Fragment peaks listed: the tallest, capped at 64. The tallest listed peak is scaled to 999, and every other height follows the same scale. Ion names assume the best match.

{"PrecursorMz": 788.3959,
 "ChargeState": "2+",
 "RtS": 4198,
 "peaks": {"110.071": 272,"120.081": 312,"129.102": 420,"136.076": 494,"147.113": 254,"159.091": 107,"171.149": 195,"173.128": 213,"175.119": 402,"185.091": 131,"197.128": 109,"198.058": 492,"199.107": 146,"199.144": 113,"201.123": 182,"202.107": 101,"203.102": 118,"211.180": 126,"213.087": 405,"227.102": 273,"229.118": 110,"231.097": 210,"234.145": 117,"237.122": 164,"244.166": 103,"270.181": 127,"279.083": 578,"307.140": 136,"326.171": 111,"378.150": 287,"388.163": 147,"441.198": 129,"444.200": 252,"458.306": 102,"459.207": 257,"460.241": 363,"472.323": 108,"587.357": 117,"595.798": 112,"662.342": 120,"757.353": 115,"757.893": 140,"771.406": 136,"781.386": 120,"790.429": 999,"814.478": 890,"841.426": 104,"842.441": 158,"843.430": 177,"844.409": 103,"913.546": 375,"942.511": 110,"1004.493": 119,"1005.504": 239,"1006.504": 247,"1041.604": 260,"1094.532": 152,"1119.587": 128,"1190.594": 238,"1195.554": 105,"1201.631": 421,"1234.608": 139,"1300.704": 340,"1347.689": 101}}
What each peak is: {"y1 +K": 147.113, "y2 +C[+57.0215]": 307.140, "y3 +H": 444.200, "y7": 841.426, "y8 +Y": 1004.493, "b2 +[+42.0106]-TS": 231.097, "b4 +LD": 459.207, "y1-H2O": 129.102, "b2-H2O": 213.087, "b3-H2O": 326.171, "b4-H2O": 441.198, "a2": 203.102, "imm(H)": 110.071, "imm(Y)": 136.076}
Best hit: [+42.0106]-TSLDLYANVIHC[+57.0215]K
Confidence: 75%
Alternative assignments: none of these (25%)
Neutral mass: 1574.777 Da

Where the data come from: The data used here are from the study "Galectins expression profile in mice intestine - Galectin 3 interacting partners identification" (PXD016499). Organism(s): Mus musculus. Sample details: strain: C57BL/6; material: jejunum enterocytes. Proteins were subjected to digestion with trypsin. Fragment ions were generated by HCD.